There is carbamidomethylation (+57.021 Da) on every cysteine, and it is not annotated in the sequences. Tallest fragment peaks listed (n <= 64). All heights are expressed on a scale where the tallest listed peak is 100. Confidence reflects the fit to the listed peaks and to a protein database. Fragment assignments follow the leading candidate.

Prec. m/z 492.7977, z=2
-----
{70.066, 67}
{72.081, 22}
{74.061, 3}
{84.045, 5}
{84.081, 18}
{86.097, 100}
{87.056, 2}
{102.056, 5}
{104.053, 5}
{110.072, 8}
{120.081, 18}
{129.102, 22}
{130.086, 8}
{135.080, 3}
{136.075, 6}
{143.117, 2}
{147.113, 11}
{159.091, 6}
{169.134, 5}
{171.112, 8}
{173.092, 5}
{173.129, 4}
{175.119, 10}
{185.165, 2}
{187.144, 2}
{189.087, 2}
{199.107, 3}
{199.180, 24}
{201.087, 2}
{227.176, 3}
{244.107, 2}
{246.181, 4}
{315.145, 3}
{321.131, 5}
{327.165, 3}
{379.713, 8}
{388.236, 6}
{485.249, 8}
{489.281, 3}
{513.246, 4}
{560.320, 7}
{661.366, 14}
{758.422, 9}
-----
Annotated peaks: {"147.11": "y1 +K", "246.18": "y2 +V", "489.28": "y4 +GW", "560.32": "y5 +A", "661.37": "y6 +T", "758.42": "y7 +P", "379.71": "y7^2", "227.18": "b2 +LL", "129.10": "y1-18", "130.09": "y1-17", "199.18": "a2", "171.11": "internal PT-28", "173.09": "internal TA", "199.11": "internal PT", "244.11": "internal GW", "315.15": "internal AGW", "327.17": "internal PTAG", "513.25": "internal PTAGW", "70.07": "imm P", "72.08": "imm V", "74.06": "imm T", "84.08": "imm K-17", "86.10": "imm L/I", "159.09": "imm W"}
First choice: LLPTAGWVK - very high
Mods: none
Chemical formula: C48H77N11O11
Calculated monoisotopic mass: 983.5804 Da
Precursor error: +0.5 ppm
Share of listed intensity explained: 79%
Backbone bonds with an ion: 6 of 8
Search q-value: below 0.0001
Observed mass: 983.581 Da
Residues whose order the peaks leave open: G6-W7

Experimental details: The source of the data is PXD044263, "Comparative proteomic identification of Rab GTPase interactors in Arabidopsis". This one is from Arabidopsis thaliana. Experimental condition: strain: Col-0; material: roots; treatment: naphthyl acetic acid; dose: 5 µM; time: 3 days after treatment (17 days growth); medium: 0.3x Murashige and Skoog, 1% sucrose, liquid; extract: anti-GFP co-immunoprecipitation of crosslinked microsomes. enzyme=trypsin. The experiment used Q Exactive as its mass spectrometer.